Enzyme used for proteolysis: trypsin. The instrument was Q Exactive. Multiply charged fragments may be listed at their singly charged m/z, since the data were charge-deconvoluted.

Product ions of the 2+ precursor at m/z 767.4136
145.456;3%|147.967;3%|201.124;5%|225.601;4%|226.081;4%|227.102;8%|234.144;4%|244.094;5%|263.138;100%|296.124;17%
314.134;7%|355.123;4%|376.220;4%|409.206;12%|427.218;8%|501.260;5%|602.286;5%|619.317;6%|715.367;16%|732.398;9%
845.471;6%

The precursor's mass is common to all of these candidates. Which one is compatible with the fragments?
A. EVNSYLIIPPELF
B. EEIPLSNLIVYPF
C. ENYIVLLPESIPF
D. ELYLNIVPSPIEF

(C)

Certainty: high, 99%
Annotation: 201.124 is int SI | 226.081 is b2-H2O | 227.102 is int PE | 244.094 is b2 | 263.138 is y2 | 296.124 is int PES-H2O | 314.134 is int PES | 376.220 is y3 | 427.218 is int LPES | 602.286 is b5-NH3 | 619.317 is b5 | 715.367 is b6-NH3 | 732.398 is b6 | 845.471 is b7